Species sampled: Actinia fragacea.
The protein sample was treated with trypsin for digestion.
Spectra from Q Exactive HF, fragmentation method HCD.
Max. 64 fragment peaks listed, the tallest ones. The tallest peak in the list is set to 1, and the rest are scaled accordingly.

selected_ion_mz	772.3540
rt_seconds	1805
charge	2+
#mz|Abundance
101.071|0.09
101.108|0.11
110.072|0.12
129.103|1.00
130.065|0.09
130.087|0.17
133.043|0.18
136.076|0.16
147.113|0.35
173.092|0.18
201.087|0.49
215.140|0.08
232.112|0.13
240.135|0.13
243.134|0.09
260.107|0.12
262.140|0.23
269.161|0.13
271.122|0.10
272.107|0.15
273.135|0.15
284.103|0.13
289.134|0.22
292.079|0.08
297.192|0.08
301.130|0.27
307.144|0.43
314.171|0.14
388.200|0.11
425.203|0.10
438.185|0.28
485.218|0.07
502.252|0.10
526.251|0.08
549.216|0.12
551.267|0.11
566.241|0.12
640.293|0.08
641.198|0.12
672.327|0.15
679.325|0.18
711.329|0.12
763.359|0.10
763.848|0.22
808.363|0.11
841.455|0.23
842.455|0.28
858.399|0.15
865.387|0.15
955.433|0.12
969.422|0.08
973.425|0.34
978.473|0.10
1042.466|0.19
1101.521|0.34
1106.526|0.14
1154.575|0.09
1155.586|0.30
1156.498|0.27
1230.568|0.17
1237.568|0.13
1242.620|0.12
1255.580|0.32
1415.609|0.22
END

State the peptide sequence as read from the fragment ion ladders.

Precursor (2+) at m/z 772.3540: neutral mass 1542.693 Da.

The y-ion series, read from the C-terminus, with a start of 19.018 (water plus a proton):
y1 147.113: +128.095 = K
y2 307.144: +160.031 = C(+57.02)
y3 438.185: +131.041 = M
y4 566.241: +128.056 = Q
y5 679.325: +113.084 = L/I
y6 808.363: +129.038 = E
y7 955.433: +147.070 = F
y8 1042.466: +87.033 = S
y9 1156.498: +114.032 = N
y10 1255.580: +99.082 = V
y11 1415.609: +160.029 = C(+57.02)
Step from the final y ion to the whole peptide (MH+): 128.09 = K

The b ions, taken from the N-terminus, build up from a proton (1.007):
b2 289.134: +288.127 = tentatively C(+57.02) + K, order unknown
b3 388.200: +99.066 = V
b 865.387: +477.187 = a stretch of undetermined residues
b 978.473: +113.086 = L/I
b 1106.526: +128.053 = Q
b 1237.568: +131.042 = M
Remainder from the last b ion to MH+ minus water: 288.12 = tentatively C(+57.02) + K, order unknown

So the match is KC(+57.02)VNSFELQMC(+57.02)K, and its mass works out to 1542.699 Da. Caveat: nothing in these steps tells L from I.

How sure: very likely
Identified fragments:
101.07 Q immonium
101.11 a1
129.10 y1-H2O
130.09 y1-NH3
133.04 C(cam) immonium
147.11 y1
271.12 b2-H2O
272.11 b2-NH3
289.13 b2
307.14 y2
388.20 b3
438.19 y3
485.22 b4-NH3
549.22 y4-NH3
566.24 y4
679.33 y5
763.36 prec-H2O++
763.85 prec-NH3++
808.36 y6
865.39 b7
955.43 y7
978.47 b8
1042.47 y8
1106.53 b9
1156.50 y9
1237.57 b10
1255.58 y10
1415.61 y11